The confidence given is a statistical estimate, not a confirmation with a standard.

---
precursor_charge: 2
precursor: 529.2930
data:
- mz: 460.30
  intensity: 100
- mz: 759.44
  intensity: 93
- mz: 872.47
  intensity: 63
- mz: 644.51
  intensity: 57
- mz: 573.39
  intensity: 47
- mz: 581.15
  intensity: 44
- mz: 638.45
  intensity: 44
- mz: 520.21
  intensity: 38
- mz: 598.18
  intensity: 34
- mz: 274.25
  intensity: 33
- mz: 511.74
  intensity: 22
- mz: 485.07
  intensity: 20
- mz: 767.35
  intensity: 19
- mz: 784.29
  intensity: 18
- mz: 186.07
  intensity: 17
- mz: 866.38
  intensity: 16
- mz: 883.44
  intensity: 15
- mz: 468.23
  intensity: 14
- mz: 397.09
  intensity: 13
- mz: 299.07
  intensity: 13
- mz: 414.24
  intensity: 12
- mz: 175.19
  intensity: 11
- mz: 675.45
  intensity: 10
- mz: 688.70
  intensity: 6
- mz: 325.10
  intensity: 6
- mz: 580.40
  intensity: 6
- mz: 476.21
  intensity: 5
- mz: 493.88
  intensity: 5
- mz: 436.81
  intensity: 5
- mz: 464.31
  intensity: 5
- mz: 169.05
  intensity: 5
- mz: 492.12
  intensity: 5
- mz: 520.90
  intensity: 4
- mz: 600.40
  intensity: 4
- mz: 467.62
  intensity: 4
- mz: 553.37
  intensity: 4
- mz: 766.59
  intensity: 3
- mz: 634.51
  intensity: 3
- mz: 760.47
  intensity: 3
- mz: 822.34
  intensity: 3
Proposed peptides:
  ANLDALWVR, 0.99
Mods: none; Molecular formula: C48H76N14O13; Share of listed intensity explained: 77%; Bond coverage: 8 of 8; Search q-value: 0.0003; Neutral mass: 1056.571 Da
Peak identities: {"175.19": "y1", "274.25": "y2", "460.30": "y3", "573.39": "y4", "644.51": "y5", "759.44": "y6", "872.47": "y7", "436.81": "y7 2+", "493.88": "y8 2+", "186.07": "b2", "299.07": "b3", "414.24": "b4", "598.18": "b6", "784.29": "b7", "883.44": "b8", "169.05": "b2-NH3", "397.09": "b4-NH3", "468.23": "b5-NH3", "580.40": "b6-H2O", "767.35": "b7-NH3", "866.38": "b8-NH3", "520.21": "parent-H2O 2+", "760.47": "y6 13C"}

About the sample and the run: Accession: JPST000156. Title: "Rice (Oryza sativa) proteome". Derived from Oryza sativa. The sample: material: undifferentiated cultured cells; extract: tryptic digest. Proteolysis was carried out with trypsin. The instrument was LTQ Orbitrap. Expect fragment mass errors of up to 0.5 m/z.